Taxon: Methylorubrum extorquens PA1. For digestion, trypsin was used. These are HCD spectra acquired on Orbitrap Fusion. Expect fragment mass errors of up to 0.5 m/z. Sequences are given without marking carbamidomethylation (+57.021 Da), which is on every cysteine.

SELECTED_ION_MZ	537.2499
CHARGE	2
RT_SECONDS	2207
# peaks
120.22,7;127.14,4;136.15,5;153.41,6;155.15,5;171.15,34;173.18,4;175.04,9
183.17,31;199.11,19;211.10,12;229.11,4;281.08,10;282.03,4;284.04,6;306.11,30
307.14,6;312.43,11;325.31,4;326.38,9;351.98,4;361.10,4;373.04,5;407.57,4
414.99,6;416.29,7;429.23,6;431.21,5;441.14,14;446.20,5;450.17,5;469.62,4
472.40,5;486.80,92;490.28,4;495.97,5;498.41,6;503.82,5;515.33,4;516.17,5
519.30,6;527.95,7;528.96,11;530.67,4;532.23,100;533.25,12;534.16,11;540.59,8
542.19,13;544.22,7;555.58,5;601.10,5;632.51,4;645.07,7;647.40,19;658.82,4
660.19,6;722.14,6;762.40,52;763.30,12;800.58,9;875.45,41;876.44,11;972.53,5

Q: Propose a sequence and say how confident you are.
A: TPLDDPEMR - 99%

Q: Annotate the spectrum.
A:
y1+ 175.04
y2+ 306.11
y4+ 532.23
y5+ 647.40
y6+ 762.40
y7+ 875.45
y8+ 972.53
y8++ 486.80
b2+ 199.11
b3+ 312.43
b5+ 542.19
y4-NH3+ 515.33
a2+ 171.15
y4+ isotope 533.25
y6+ isotope 763.30
y7+ isotope 876.44